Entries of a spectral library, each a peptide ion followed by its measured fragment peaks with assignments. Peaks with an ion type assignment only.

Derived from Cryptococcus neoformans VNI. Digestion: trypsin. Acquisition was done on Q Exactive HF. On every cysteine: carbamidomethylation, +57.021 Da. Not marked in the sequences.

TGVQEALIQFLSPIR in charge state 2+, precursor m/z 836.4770
70.066 -- 10 (immonium P)
72.081 -- 35 (immonium V)
86.097 -- 53 (immonium L/I)
101.071 -- 10 (immonium Q)
120.081 -- 10 (immonium F)
159.076 -- 10 (b2)
175.119 -- 16 (y1)
228.134 -- 10 (internal VQ)
258.108 -- 15 (internal QE)
258.145 -- 19 (b3)
285.156 -- 8 (internal GVQ)
329.146 -- 7 (internal QEA)
385.255 -- 54 (y3)
386.203 -- 23 (b4)
472.287 -- 100 (y4)
515.246 -- 15 (b5)
568.271 -- 9 (b6-H2O)
585.369 -- 21 (y5)
586.283 -- 15 (b6)
681.355 -- 7 (b7-H2O)
699.365 -- 13 (b7)
732.441 -- 16 (y6)
860.500 -- 13 (y7)
Chance of being right: 0.99

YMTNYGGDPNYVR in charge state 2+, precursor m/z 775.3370
70.066 -- 9 (immonium P)
72.081 -- 7 (immonium V)
74.060 -- 7 (immonium T)
136.076 -- 40 (immonium Y)
175.118 -- 32 (y1)
213.086 -- 4 (internal DP)
216.098 -- 41 (internal TN)
233.094 -- 6 (internal MT)
250.118 -- 7 (internal NY-CO)
267.116 -- 100 (a2)
274.187 -- 18 (y2)
278.113 -- 6 (internal NY)
295.111 -- 54 (b2)
347.137 -- 5 (internal MTN)
378.148 -- 8 (b3-H2O)
379.160 -- 14 (internal TNY)
396.158 -- 20 (b3)
437.251 -- 5 (y3)
482.207 -- 4 (a4)
492.190 -- 10 (b4-H2O)
510.201 -- 21 (b4)
645.271 -- 12 (a5)
648.345 -- 70 (y5)
656.238 -- 5 (b5-NH3)
673.259 -- 15 (b5)
766.830 -- 7 (precursor-NH3++)
820.390 -- 7 (y7)
877.414 -- 17 (y8)
Chance of being right: 0.90